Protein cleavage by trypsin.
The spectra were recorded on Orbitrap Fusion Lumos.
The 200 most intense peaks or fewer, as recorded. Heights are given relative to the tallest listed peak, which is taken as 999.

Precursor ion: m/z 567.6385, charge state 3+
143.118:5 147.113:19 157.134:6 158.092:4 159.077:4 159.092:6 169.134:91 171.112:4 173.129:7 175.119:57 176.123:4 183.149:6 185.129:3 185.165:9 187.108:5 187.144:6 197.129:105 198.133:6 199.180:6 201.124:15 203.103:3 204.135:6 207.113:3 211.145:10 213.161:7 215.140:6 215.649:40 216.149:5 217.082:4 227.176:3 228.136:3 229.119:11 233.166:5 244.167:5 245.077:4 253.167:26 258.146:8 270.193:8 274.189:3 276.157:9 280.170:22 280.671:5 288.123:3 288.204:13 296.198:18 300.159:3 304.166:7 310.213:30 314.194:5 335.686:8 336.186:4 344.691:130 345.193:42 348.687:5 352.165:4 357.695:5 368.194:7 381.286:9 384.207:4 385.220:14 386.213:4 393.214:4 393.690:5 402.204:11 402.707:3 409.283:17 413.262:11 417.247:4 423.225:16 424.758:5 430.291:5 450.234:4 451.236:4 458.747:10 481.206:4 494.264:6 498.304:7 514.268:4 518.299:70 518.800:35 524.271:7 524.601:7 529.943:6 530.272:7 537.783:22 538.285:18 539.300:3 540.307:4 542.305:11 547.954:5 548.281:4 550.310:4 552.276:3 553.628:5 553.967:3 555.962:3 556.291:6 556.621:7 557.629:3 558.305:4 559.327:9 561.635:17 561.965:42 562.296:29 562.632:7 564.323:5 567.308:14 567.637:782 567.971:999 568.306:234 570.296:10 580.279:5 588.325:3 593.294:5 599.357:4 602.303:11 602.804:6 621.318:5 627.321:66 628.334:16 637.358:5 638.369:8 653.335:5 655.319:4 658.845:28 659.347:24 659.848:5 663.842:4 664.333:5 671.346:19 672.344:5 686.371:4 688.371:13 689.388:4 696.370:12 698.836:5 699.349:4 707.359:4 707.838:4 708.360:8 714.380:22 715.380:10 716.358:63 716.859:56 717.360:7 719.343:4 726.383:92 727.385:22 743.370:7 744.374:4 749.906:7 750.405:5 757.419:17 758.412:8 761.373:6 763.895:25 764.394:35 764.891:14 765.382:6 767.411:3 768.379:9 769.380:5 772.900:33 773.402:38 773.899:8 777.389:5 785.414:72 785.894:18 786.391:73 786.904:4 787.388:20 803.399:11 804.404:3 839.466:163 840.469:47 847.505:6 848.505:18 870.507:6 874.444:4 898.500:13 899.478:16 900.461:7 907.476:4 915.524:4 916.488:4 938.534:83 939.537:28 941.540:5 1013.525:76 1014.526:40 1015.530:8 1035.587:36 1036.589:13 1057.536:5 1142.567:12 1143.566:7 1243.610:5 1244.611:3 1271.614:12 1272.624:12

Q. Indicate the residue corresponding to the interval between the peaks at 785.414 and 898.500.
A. It works out to 113.086, which fits leucine or isoleucine (L/I) (residue mass 113.084).

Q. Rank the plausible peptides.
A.
1. IRDLESALDEEVRR | 99%

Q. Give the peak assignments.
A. 158.09: y1-17; 175.12: y1; 176.12: y1 iso1; 215.65: y3(2+); 216.15: y3(2+) iso1; 253.17: b2-17; 270.19: b2; 280.17: y4(2+); 280.67: y4(2+) iso1; 300.16: ALD internal; 314.19: y2-17; 335.69: y5-18(2+); 336.19: y5-18(2+) iso1; 344.69: y5(2+); 345.19: y5(2+) iso1; 348.69: b6-18(2+); 357.70: b6(2+); 368.19: b3-17; 384.21: b7-18(2+); 385.22: b3; 393.21: b7(2+); 393.69: y6-17(2+); 402.20: y6(2+); 402.71: y6(2+) iso1; 413.26: y3-17; 430.29: y3; 450.23: y7-17(2+); 458.75: y7(2+); 494.26: y8(2+); 498.30: b4; 529.94: y13(3+); 537.78: y9(2+); 538.29: y9(2+) iso1; 542.31: y4-17; 559.33: y4; 561.64: parent-18(3+); 561.97: parent-17(3+); 562.30: parent-17(3+) iso1; 562.63: parent-17(3+) iso2; 567.64: parent(3+); 567.97: parent(3+) iso1; 568.31: parent(3+) iso2; 593.29: y10-18(2+); 602.30: y10(2+); 602.80: y10(2+) iso1; 658.85: y11(2+); 659.35: y11(2+) iso1; 659.85: y11(2+) iso2; 671.35: y5-17; 672.34: y5-17 iso1; 688.37: y5; 696.37: b6-18; 707.36: y12-18(2+); 707.84: y12-17(2+); 714.38: b6; 715.38: b6 iso1; 716.36: y12(2+); 716.86: y12(2+) iso1; 717.36: y12(2+) iso2; 757.42: a7; 763.90: b13(2+); 764.39: b13(2+) iso1; 764.89: b13(2+) iso2; 767.41: b7-18; 785.41: b7; 785.89: y13-17(2+); 803.40: y6; 804.40: y6 iso1; 870.51: a8; 898.50: b8; 916.49: y7; 1013.53: b9; 1014.53: b9 iso1; 1015.53: b9 iso2; 1057.54: y9-17; 1142.57: b10; 1143.57: b10 iso1; 1243.61: a11; 1244.61: a11 iso1; 1271.61: b11; 1272.62: b11 iso1